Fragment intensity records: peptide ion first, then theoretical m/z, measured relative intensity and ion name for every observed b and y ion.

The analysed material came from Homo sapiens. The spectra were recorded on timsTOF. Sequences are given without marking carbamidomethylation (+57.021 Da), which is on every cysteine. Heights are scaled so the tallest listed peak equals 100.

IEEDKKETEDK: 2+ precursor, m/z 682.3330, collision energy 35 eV
Mz=243.134 ab=48 annotation=b2 / Mz=372.177 ab=63 annotation=b3 / Mz=487.203 ab=48 annotation=b4 / Mz=492.230 ab=80 annotation=y4 / Mz=621.273 ab=43 annotation=y5
Mz=743.393 ab=70 annotation=b6 / Mz=749.368 ab=44 annotation=y6 / Mz=877.463 ab=63 annotation=y7 / Mz=992.490 ab=19 annotation=y8 / Mz=1102.526 ab=43 annotation=b9
Mz=1121.532 ab=100 annotation=y9

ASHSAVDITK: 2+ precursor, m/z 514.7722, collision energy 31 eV
Mz=248.160 ab=20 annotation=y2 / Mz=296.135 ab=49 annotation=b3 / Mz=361.245 ab=21 annotation=y3 / Mz=383.167 ab=45 annotation=b4 / Mz=454.204 ab=26 annotation=b5
Mz=476.271 ab=14 annotation=y4 / Mz=553.273 ab=18 annotation=b6 / Mz=575.340 ab=23 annotation=y5 / Mz=646.377 ab=42 annotation=y6 / Mz=668.300 ab=100 annotation=b7
Mz=733.409 ab=33 annotation=y7 / Mz=781.384 ab=26 annotation=b8 / Mz=870.468 ab=14 annotation=y8 / Mz=882.432 ab=13 annotation=b9 / Mz=957.500 ab=15 annotation=y9

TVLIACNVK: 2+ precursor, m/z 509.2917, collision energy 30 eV
Mz=314.207 ab=33 annotation=b3 / Mz=360.224 ab=28 annotation=y3 / Mz=520.255 ab=46 annotation=y4 / Mz=591.292 ab=95 annotation=y5 / Mz=704.376 ab=54 annotation=y6
Mz=817.460 ab=100 annotation=y7 / Mz=916.528 ab=17 annotation=y8

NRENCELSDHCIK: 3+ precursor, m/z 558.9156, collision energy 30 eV
Mz=380.176 ab=72 annotation=y6++ / Mz=400.194 ab=69 annotation=b3 / Mz=514.237 ab=97 annotation=b4 / Mz=628.260 ab=100 annotation=b10++ / Mz=672.313 ab=74 annotation=y5
Mz=674.267 ab=60 annotation=b5 / Mz=759.345 ab=44 annotation=y6 / Mz=803.310 ab=42 annotation=b6 / Mz=872.429 ab=24 annotation=y7 / Mz=1001.472 ab=74 annotation=y8
Mz=1118.453 ab=36 annotation=b9

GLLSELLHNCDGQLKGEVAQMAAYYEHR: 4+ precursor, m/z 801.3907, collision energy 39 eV
Mz=302.646 ab=77 annotation=y4++ / Mz=312.178 ab=56 annotation=y2 / Mz=419.696 ab=45 annotation=y6++ / Mz=441.220 ab=55 annotation=y3 / Mz=500.271 ab=58 annotation=b5
Mz=520.735 ab=45 annotation=y8++ / Mz=569.290 ab=53 annotation=b10++ / Mz=584.764 ab=73 annotation=y9++ / Mz=604.284 ab=55 annotation=y4 / Mz=613.356 ab=16 annotation=b6
Mz=620.282 ab=55 annotation=y10++ / Mz=626.803 ab=95 annotation=b11++ / Mz=655.314 ab=56 annotation=b12++ / Mz=669.817 ab=54 annotation=y11++ / Mz=762.849 ab=36 annotation=y13++
Mz=767.347 ab=100 annotation=y5 / Mz=826.896 ab=53 annotation=y14++ / Mz=838.384 ab=36 annotation=y6 / Mz=883.438 ab=38 annotation=y15++ / Mz=909.421 ab=88 annotation=y7
Mz=932.965 ab=67 annotation=b17++ / Mz=975.978 ab=45 annotation=y17++ / Mz=977.541 ab=21 annotation=b9 / Mz=1018.018 ab=39 annotation=b19++ / Mz=1040.462 ab=63 annotation=y8
Mz=1082.047 ab=60 annotation=b20++ / Mz=1147.567 ab=44 annotation=b21++ / Mz=1170.528 ab=64 annotation=y20++ / Mz=1183.086 ab=70 annotation=b22++ / Mz=1239.557 ab=35 annotation=y10
Mz=1524.690 ab=24 annotation=y13